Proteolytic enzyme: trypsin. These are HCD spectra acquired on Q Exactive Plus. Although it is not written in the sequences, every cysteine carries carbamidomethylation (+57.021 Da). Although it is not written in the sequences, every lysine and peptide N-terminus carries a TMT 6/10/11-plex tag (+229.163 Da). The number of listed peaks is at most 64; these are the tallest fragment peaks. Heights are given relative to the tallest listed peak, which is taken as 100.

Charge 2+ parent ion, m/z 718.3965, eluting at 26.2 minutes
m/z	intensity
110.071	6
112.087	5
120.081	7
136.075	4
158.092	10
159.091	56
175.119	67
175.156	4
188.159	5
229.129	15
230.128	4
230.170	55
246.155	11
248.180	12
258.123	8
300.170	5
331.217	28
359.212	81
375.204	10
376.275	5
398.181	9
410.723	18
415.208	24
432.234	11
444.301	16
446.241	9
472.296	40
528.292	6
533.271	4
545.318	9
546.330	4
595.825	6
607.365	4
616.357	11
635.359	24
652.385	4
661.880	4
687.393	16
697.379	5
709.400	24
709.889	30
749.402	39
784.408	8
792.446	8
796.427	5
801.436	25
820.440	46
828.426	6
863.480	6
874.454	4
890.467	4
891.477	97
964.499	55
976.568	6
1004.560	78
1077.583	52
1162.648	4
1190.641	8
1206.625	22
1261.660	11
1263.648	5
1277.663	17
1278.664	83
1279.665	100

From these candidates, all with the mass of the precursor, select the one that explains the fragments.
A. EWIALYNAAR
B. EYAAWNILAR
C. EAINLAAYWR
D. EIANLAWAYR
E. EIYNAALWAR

E, i.e. EIYNAALWAR.

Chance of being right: 0.99
Interpreted peaks: 112.087 -> imm(R-NH3), 136.075 -> imm(Y), 158.092 -> y1-NH3, 159.091 -> imm(W), 175.119 -> y1, 229.129 -> y2-NH3, 230.128 -> internal-WA-CO, 230.170 -> cleaved tag, 246.155 -> y2, 258.123 -> internal-WA, 300.170 -> y5-NH3^2, 331.217 -> a1, 359.212 -> b1, 415.208 -> y3-NH3, 432.234 -> y3, 444.301 -> a2, 472.296 -> b2, 528.292 -> y4-NH3, 545.318 -> y4, 607.365 -> a3, 616.357 -> y5, 635.359 -> b3, 687.393 -> y6, 709.889 -> precursor-NH3^2, 749.402 -> b4, 784.408 -> y7-NH3, 792.446 -> a5, 801.436 -> y7, 820.440 -> b5, 863.480 -> a6, 874.454 -> b6-NH3, 891.477 -> b6, 964.499 -> y8, 976.568 -> a7, 1004.560 -> b7, 1077.583 -> y9, 1162.648 -> a8, 1190.641 -> b8